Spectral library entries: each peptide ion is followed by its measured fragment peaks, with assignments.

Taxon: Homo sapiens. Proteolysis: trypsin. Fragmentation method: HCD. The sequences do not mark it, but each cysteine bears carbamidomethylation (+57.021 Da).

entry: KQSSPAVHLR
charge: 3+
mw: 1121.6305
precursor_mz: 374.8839
m/z:425.262; abundance:100; id:y3
m/z:129.102; abundance:70
m/z:346.713; abundance:59; id:y6^2
m/z:213.135; abundance:56; id:y3^2
m/z:524.331; abundance:55; id:y4
m/z:288.203; abundance:45; id:y2
m/z:110.072; abundance:45; id:immonium H
m/z:175.119; abundance:45; id:y1
m/z:692.420; abundance:44; id:y6
m/z:595.368; abundance:35; id:y5
m/z:431.225; abundance:25; id:b4
m/z:599.315; abundance:20; id:b6
m/z:390.229; abundance:16; id:y7^2
m/z:779.455; abundance:15; id:y7
m/z:169.097; abundance:15; id:internal-PA
m/z:489.267; abundance:14; id:y9-17^2
m/z:240.134; abundance:13; id:b2-17
m/z:262.669; abundance:12; id:y4^2
m/z:488.770; abundance:11; id:y9-18^2
m/z:147.076; abundance:11; id:internal-SS-28
m/z:414.198; abundance:10; id:b4-17
m/z:369.208; abundance:10; id:precursor-17^3
m/z:413.215; abundance:10; id:b4-18
m/z:101.072; abundance:10; id:immonium Q
m/z:408.234; abundance:8; id:y3-17
m/z:198.087; abundance:8; id:internal-QS-18
m/z:248.161; abundance:7
m/z:396.188; abundance:7
m/z:866.481; abundance:7; id:y8
m/z:136.076; abundance:7
m/z:250.645; abundance:7
m/z:251.150; abundance:7; id:internal-HL
m/z:141.102; abundance:7; id:internal-PA-28
m/z:175.071; abundance:7; id:internal-SS
m/z:237.135; abundance:7; id:internal-VH
m/z:216.099; abundance:7; id:internal-QS
m/z:581.303; abundance:6; id:b6-18
m/z:582.292; abundance:6; id:b6-17
m/z:256.129; abundance:6; id:b5-17^2
m/z:129.066; abundance:6
m/z:257.160; abundance:6; id:b2
m/z:264.643; abundance:6; id:b5^2
m/z:285.120; abundance:6
m/z:147.113; abundance:6
m/z:101.108; abundance:6; id:a1
m/z:454.194; abundance:5
m/z:298.188; abundance:5; id:y5^2
m/z:223.156; abundance:5; id:internal-HL-28
m/z:343.161; abundance:5; id:internal-SSPA
m/z:205.097; abundance:5
m/z:239.151; abundance:4; id:b2-18
m/z:383.155; abundance:3
m/z:242.132; abundance:3
m/z:271.177; abundance:3; id:y2-17
m/z:170.092; abundance:3
m/z:199.071; abundance:3
m/z:112.087; abundance:3; id:immonium R-17
m/z:268.165; abundance:3; id:internal-PAV
m/z:564.277; abundance:3
m/z:126.056; abundance:3
m/z:188.103; abundance:3; id:internal-QS-28
m/z:158.092; abundance:3; id:y1-17
m/z:518.306; abundance:3; id:internal-PAVHL
m/z:185.092; abundance:3; id:internal-SP
END
How sure: secure, 99%

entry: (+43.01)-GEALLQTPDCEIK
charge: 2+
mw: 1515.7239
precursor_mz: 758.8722
m/z:301.116; abundance:100; id:b3
m/z:230.078; abundance:43; id:b2
m/z:761.354; abundance:30; id:y6
m/z:414.200; abundance:26; id:b4
m/z:862.404; abundance:21; id:y7
m/z:502.163; abundance:13; id:internal-PDCE
m/z:1103.544; abundance:12; id:y9
m/z:549.272; abundance:11; id:y4
m/z:973.434; abundance:10; id:y8-17
m/z:955.422; abundance:9
m/z:270.146; abundance:9
m/z:273.121; abundance:9; id:a3
m/z:147.113; abundance:8; id:y1
m/z:101.035; abundance:7; id:b1
m/z:972.448; abundance:7; id:y8-18
m/z:260.198; abundance:6; id:y2
m/z:990.461; abundance:6; id:y8
m/z:187.072; abundance:6
m/z:1085.536; abundance:5; id:y9-18
m/z:615.248; abundance:5; id:internal-PDCEI
m/z:603.209; abundance:4
m/z:1216.625; abundance:4; id:y10
m/z:110.072; abundance:4
m/z:844.396; abundance:4; id:y7-18
m/z:373.119; abundance:4; id:internal-PDC
m/z:290.082; abundance:4; id:internal-CE
m/z:136.076; abundance:4
m/z:954.440; abundance:3
m/z:213.088; abundance:3; id:internal-PD
m/z:826.342; abundance:3
m/z:129.103; abundance:3; id:y1-18
m/z:130.087; abundance:3; id:y1-17
m/z:664.300; abundance:3; id:y5
m/z:527.285; abundance:3; id:b5
m/z:258.110; abundance:3
m/z:102.055; abundance:3; id:immonium E
m/z:411.153; abundance:3
m/z:474.169; abundance:3; id:internal-TPDC
m/z:199.181; abundance:2
m/z:242.151; abundance:2; id:internal-LQ
m/z:587.250; abundance:2
m/z:696.233; abundance:2
m/z:698.287; abundance:2
m/z:716.293; abundance:2
m/z:478.218; abundance:2
m/z:230.115; abundance:2; id:internal-QT
m/z:185.129; abundance:2; id:internal-AL
m/z:371.194; abundance:2
m/z:343.198; abundance:2; id:internal-LQT
m/z:387.099; abundance:2
m/z:818.381; abundance:2
m/z:713.264; abundance:2
m/z:157.134; abundance:2; id:internal-AL-28
m/z:1068.512; abundance:2
m/z:283.105; abundance:2; id:b3-18
m/z:101.071; abundance:2; id:immonium Q
m/z:480.281; abundance:1
m/z:294.182; abundance:1
m/z:120.081; abundance:1
m/z:389.242; abundance:1; id:y3
m/z:543.271; abundance:1; id:y9-18^2
m/z:386.205; abundance:1; id:a4
m/z:743.343; abundance:1; id:y6-18
m/z:1079.610; abundance:1
END
How sure: secure, 99%